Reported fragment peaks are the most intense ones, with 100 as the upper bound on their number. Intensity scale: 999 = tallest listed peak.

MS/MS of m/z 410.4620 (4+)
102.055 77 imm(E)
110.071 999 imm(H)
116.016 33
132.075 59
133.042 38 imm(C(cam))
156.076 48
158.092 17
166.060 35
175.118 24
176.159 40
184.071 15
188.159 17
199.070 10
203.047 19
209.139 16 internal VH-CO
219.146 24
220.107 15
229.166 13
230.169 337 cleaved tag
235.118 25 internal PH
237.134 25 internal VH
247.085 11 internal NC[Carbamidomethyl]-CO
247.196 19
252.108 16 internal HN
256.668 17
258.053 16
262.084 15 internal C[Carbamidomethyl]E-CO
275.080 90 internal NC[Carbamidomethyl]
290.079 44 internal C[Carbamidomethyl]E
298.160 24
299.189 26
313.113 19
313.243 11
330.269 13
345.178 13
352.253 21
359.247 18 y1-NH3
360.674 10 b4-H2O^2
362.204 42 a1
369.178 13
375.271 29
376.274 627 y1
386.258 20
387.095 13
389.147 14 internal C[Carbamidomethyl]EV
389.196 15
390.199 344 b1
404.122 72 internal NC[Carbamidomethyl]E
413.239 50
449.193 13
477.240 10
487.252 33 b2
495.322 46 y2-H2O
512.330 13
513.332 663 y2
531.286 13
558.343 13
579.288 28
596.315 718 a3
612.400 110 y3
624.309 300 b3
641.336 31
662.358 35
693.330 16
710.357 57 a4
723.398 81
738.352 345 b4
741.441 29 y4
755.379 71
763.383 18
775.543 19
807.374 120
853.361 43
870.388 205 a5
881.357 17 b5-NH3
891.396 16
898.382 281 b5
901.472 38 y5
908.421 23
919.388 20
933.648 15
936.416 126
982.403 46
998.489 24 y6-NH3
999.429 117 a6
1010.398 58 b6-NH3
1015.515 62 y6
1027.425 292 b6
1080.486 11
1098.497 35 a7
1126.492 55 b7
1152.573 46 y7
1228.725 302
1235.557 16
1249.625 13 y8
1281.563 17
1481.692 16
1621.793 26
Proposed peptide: [TMT6plex]-C[Carbamidomethyl]PHNC[Carbamidomethyl]EVHK[TMT6plex] [very high]
Modified residues: a TMT 6/10/11-plex tag on the N-terminus, carbamidomethylation on C1, carbamidomethylation on C5 and a TMT 6/10/11-plex tag on K9
Molecular formula: C63[13C]8H113N19[15N]2O19S2
Explained intensity: 78%
Cleavages seen: 8 of 8
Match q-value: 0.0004
Measured neutral mass: 1637.819 Da
Residues the ladder does not order: none

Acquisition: organism=Nematostella vectensis. Sample details: material: decellularized mesoglea (extracellular matrix). Proteolytic enzyme: trypsin. Data were collected on Q Exactive.